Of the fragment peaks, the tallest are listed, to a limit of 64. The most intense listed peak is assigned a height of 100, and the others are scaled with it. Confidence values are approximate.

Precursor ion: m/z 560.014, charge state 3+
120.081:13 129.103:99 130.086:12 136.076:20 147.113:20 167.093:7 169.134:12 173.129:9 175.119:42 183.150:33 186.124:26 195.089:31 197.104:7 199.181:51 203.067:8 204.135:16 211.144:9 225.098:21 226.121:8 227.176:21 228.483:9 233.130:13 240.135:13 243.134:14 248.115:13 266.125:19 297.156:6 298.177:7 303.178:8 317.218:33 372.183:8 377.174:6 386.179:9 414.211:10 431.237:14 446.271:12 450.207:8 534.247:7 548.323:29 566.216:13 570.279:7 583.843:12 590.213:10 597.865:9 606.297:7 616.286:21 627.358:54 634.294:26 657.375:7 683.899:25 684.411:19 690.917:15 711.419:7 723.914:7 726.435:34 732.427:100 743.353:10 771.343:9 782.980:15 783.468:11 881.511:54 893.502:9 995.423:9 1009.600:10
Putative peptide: ILASVGKKPPQEIGIK 0.98
Calculated monoisotopic mass: 1677.0189 Da
Share of listed intensity explained: 31%
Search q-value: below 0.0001
Protein match: Integrator complex subunit 6-like (INTS6L, Q5JSJ4)
Residues: 437-452
Residues whose order the peaks leave open: S4-V5, G6-K7, P9-I13, G14-I15
Fragment annotation:
120.081 13 none
129.103 99 y1-H2O
130.086 12 y1-NH3
136.076 20 none
147.113 20 y1
167.093 7 none
169.134 12 none
173.129 9 none
175.119 42 none
183.150 33 none
186.124 26 none
195.089 31 none
197.104 7 none
199.181 51 a2
203.067 8 none
204.135 16 none
211.144 9 none
225.098 21 none
226.121 8 none
227.176 21 b2
228.483 9 none
233.130 13 none
240.135 13 none
243.134 14 none
248.115 13 none
266.125 19 none
297.156 6 none
298.177 7 none
303.178 8 none
317.218 33 y3
372.183 8 none
377.174 6 none
386.179 9 none
414.211 10 none
431.237 14 none
446.271 12 none
450.207 8 none
534.247 7 none
548.323 29 none
566.216 13 none
570.279 7 none
583.843 12 none
590.213 10 none
597.865 9 y11++
606.297 7 none
616.286 21 none
627.358 54 none
634.294 26 none
657.375 7 none
683.899 25 none
684.411 19 none
690.917 15 y13++
711.419 7 none
723.914 7 none
726.435 34 y14++
732.427 100 none
743.353 10 none
771.343 9 none
782.980 15 y15++
783.468 11 none
881.511 54 y8
893.502 9 none
995.423 9 none
1009.600 10 y9

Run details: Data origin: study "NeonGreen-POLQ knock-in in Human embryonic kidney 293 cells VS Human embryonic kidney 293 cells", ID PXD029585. This one is from Homo sapiens. Experimental condition: strain: HEK-293T; material: nuclear extract; extract: mNeonGreen-Trap immunoprecipitation. The proteins had been digested by trypsin. The peptide ions were fragmented by HCD; the mass spectrometer was Orbitrap Exploris 480.